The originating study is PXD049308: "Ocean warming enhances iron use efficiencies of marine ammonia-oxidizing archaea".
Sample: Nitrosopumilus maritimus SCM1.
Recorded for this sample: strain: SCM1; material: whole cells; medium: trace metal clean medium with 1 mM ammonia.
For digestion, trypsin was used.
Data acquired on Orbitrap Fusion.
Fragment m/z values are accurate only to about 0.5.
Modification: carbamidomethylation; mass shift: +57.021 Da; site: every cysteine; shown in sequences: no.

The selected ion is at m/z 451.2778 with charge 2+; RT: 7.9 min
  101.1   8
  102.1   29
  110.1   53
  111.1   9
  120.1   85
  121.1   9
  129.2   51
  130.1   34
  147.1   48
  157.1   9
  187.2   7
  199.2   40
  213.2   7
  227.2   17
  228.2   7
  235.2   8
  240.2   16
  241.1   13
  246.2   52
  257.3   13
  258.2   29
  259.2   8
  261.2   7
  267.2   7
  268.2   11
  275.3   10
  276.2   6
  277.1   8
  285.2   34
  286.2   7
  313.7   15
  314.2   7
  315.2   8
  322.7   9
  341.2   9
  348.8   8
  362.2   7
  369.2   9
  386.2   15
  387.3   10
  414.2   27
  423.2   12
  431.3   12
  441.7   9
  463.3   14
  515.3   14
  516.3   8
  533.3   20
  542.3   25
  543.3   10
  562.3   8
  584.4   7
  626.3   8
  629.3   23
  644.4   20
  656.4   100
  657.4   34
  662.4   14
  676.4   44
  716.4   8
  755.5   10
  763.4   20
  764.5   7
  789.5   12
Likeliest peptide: TALQNKVK
Probability correct: 60%
Close rivals: RIATAIEK (confidence 5%)
What each peak is for the leading candidate:
  101.1   8 (unassigned)
  102.1   29 (unassigned)
  110.1   53 (unassigned)
  111.1   9 (unassigned)
  120.1   85 (unassigned)
  121.1   9 (unassigned)
  129.2   51 (y1-H2O)
  130.1   34 (unassigned)
  147.1   48 (y1)
  157.1   9 (unassigned)
  187.2   7 (unassigned)
  199.2   40 (unassigned)
  213.2   7 (unassigned)
  227.2   17 (unassigned)
  228.2   7 (unassigned)
  235.2   8 (unassigned)
  240.2   16 (unassigned)
  241.1   13 (unassigned)
  246.2   52 (y2)
  257.3   13 (unassigned)
  258.2   29 (a3)
  259.2   8 (unassigned)
  261.2   7 (unassigned)
  267.2   7 (unassigned)
  268.2   11 (b3-H2O)
  275.3   10 (unassigned)
  276.2   6 (unassigned)
  277.1   8 (unassigned)
  285.2   34 (unassigned)
  286.2   7 (unassigned)
  313.7   15 (unassigned)
  314.2   7 (unassigned)
  315.2   8 (unassigned)
  322.7   9 (unassigned)
  341.2   9 (unassigned)
  348.8   8 (unassigned)
  362.2   7 (unassigned)
  369.2   9 (unassigned)
  386.2   15 (unassigned)
  387.3   10 (unassigned)
  414.2   27 (b4)
  423.2   12 (unassigned)
  431.3   12 (unassigned)
  441.7   9 (unassigned)
  463.3   14 (unassigned)
  515.3   14 (unassigned)
  516.3   8 (unassigned)
  533.3   20 (unassigned)
  542.3   25 (unassigned)
  543.3   10 (unassigned)
  562.3   8 (unassigned)
  584.4   7 (unassigned)
  626.3   8 (unassigned)
  629.3   23 (unassigned)
  644.4   20 (unassigned)
  656.4   100 (b6)
  657.4   34 (b6+i)
  662.4   14 (unassigned)
  676.4   44 (unassigned)
  716.4   8 (unassigned)
  755.5   10 (b7)
  763.4   20 (unassigned)
  764.5   7 (unassigned)
  789.5   12 (unassigned)